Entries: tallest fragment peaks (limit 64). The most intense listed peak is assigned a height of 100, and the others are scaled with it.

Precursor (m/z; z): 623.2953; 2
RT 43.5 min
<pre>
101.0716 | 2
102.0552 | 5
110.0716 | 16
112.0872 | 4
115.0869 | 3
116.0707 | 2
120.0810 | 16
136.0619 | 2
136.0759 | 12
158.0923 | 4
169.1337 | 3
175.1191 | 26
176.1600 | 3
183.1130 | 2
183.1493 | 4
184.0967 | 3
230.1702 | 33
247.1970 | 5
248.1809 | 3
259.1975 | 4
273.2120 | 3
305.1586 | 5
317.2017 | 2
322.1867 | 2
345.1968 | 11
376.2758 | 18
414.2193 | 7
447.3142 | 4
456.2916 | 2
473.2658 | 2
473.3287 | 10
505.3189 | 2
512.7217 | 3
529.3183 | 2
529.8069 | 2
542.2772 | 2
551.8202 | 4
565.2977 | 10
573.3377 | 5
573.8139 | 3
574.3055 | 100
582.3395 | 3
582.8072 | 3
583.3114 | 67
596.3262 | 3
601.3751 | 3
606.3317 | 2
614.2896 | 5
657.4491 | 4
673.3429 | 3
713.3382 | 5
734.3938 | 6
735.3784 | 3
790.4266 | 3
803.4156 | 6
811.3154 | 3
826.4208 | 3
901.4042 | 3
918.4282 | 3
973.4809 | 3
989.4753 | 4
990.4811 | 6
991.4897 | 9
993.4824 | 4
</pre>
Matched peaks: 574.31 precursor-H3PO4^2+, 230.17 tag ion, 175.12 y1, 120.08 imm(F), 345.20 b1, 414.22 b2-H3PO4, 803.42 y7-H3PO4, 734.39 y6, 614.29 precursor-H2O^2+, 713.34 b5-H3PO4, 305.16 y2-NH3, 112.09 imm(R-NH3), 158.09 y1-NH3, 826.42 b6-H3PO4, 811.32 b5, 606.33 y5, 317.20 a1, 101.07 imm(Q), 322.19 y2, 542.28 b3-H3PO4
Best match: [TMT6plex]-DS[Phospho]QGNLFR
Estimated probability: 0.99
Modifications: a TMT 6/10/11-plex tag on the N-terminus and phosphorylation on S2; Matched intensity: 48%; Bond coverage: 6 of 7; Protein: Fructose-bisphosphate aldolase B (Aldob, Q91Y97); Position in protein: 88-95; Organism: Mus musculus; Residues whose order the peaks leave open: G4-N5

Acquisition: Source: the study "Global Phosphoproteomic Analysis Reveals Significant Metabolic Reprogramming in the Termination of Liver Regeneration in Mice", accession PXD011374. Source species: Mus musculus. Conditions of this sample: material: liver; extract: phosphopeptides (IMAC enrichment). Protease used: trypsin. Fragmentation: HCD; instrument: Q Exactive Plus.